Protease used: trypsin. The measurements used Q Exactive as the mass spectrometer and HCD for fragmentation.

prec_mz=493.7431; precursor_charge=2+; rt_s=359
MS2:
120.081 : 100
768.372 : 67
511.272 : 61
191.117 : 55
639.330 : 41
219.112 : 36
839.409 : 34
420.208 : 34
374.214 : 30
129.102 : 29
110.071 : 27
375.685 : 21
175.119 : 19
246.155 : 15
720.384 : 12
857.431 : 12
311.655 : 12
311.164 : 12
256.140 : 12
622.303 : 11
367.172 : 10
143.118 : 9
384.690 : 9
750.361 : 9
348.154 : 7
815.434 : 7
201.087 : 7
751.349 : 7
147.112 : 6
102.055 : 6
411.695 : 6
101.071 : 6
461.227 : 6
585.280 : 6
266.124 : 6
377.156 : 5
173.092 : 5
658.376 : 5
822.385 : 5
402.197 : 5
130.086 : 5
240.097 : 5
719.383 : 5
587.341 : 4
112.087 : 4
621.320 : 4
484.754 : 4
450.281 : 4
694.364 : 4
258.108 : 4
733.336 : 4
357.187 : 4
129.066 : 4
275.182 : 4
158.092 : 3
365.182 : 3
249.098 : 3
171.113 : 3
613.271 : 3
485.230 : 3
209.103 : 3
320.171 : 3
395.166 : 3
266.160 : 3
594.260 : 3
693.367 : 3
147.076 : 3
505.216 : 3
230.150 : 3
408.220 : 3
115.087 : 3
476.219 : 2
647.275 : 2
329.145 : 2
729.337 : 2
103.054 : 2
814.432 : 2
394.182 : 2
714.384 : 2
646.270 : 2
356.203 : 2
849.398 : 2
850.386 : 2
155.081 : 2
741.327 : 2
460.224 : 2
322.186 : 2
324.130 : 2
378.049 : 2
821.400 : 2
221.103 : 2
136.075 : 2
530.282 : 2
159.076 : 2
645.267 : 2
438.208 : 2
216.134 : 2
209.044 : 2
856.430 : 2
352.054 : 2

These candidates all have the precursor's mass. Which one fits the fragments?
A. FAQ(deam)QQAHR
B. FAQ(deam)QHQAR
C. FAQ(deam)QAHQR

B fits best. Matched b and y ions by option: 12 for A, 15 for B and 12 for C.

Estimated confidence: 99%
Ion assignments: Q immonium at 101.071, H immonium at 110.071, R-17 immonium at 112.087, F immonium at 120.081, y1-17 at 158.092, internal AQ(deam)-28 at 173.092, y1 at 175.119, a2 at 191.117, internal AQ(deam) at 201.087, b2 at 219.112, y2 at 246.155, y4(2+) at 256.140, internal Q(deam)Q at 258.108, internal QH at 266.124, y5-17(2+) at 311.655, y5(2+) at 320.171, internal AQ(deam)Q at 329.145, b3 at 348.154, y3-18 at 356.203, y3-17 at 357.187, y3 at 374.214, y6(2+) at 384.690, internal QHQ at 394.182, internal Q(deam)QH at 395.166, y7-17(2+) at 411.695, y7(2+) at 420.208, precursor-17(2+) at 485.230, y4 at 511.272, a5 at 585.280, b5 at 613.271, y5-17 at 622.303, y5 at 639.330, b6 at 741.327, y6-17 at 751.349, y6 at 768.372, y7-17 at 822.385, y7 at 839.409